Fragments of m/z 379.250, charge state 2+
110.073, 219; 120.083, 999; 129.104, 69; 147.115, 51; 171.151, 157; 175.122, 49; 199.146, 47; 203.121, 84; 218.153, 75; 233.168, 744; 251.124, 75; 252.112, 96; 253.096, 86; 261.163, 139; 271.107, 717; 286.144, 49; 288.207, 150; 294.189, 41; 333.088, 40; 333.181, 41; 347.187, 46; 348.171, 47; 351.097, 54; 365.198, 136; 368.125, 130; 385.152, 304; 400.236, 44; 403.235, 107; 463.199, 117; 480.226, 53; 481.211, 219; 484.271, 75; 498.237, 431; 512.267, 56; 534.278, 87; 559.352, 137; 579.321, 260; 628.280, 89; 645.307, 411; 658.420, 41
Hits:
* VVLLDAK (0.90)
Elemental formula: C35H64N8O10
Calculated mass: 756.4745 Da
Share of listed intensity explained: 9%
Bond coverage: 5 of 6
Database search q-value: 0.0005
Neutral mass: 756.485 Da
Peak annotations: 147.12 (y1), 218.15 (y2), 333.18 (y3), 559.35 (y5), 658.42 (y6), 199.15 (b2), 129.10 (y1-H2O), 171.15 (a2)

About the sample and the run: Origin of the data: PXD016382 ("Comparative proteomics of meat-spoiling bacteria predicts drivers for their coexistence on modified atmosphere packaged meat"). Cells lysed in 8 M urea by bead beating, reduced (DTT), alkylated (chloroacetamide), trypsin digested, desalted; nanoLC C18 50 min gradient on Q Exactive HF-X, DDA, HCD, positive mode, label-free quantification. Sample details: material: bacterial cells; medium: meat simulation medium; time: exponential growth phase. Proteolysis: trypsin. The instrument was Q Exactive HF-X, and the fragmentation method was HCD.